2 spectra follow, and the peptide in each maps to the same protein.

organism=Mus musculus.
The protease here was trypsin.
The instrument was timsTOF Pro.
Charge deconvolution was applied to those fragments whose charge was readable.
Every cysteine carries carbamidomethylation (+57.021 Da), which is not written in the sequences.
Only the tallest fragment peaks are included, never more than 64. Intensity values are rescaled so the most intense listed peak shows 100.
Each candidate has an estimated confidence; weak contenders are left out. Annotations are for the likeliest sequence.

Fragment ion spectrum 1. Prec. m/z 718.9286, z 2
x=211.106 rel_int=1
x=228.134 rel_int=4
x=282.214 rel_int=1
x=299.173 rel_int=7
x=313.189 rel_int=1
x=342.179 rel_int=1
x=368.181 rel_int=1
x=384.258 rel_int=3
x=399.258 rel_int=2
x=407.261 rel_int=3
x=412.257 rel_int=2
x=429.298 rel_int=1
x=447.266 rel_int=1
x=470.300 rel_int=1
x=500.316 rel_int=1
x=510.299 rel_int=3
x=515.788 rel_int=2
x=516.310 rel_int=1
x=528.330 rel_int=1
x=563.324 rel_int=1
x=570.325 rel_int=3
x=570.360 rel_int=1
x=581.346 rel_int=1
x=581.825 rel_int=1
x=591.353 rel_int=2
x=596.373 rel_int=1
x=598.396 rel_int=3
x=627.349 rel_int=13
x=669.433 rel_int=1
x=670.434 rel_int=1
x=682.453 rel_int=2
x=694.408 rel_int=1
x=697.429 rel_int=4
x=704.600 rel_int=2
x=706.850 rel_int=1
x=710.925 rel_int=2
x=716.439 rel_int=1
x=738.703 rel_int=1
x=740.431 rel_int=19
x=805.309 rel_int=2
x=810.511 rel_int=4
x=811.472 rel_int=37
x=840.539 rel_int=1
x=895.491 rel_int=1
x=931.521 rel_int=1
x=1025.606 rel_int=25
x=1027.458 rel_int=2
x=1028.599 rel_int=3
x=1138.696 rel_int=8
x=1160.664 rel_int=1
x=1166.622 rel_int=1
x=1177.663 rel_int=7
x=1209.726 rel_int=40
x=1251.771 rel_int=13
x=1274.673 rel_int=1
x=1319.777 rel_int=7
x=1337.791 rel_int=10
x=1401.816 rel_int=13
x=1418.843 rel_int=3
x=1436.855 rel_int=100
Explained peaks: b2-17 at 211.106; b2 at 228.134; b3 at 299.173; int(QAL) at 313.189; a4 at 384.258; int(ALK[+86.0368]) at 399.258; y3 at 407.261; b4 at 412.257; int(ALK[+86.0368]A) at 470.300; y4 at 570.325; y5 at 627.349; a6 at 669.433; b6 at 697.429; y6 at 740.431; b7 at 810.511; y7 at 811.472; y8 at 1025.606; y9 at 1138.696; b10 at 1177.663; y10 at 1209.726; y11 at 1337.791; precursor at 1436.855
ID: VQALK[+86.0368]ALGYFLK (strong, 90%)

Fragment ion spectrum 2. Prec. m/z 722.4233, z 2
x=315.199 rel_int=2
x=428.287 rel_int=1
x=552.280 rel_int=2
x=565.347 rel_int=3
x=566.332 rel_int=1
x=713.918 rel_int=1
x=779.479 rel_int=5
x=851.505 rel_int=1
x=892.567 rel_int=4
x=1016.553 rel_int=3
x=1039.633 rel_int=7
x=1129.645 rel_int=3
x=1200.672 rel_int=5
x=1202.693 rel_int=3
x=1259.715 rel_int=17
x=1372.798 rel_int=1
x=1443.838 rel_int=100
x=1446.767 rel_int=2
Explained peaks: y3 at 315.199; y4 at 428.287; b5 at 552.280; y5 at 565.347; precursor-17^2 at 713.918; y6 at 779.479; y7 at 892.567; b8 at 1016.553; y8 at 1039.633; b9 at 1129.645; b10 at 1200.672; y9 at 1202.693; y10 at 1259.715; y11 at 1372.798; precursor at 1443.838
ID: ALGYFLK[+86.0368]HLAPK (strong, 90%)

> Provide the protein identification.
Lipopolysaccharide-responsive and beige-like anchor protein (Lrba, Q9ESE1).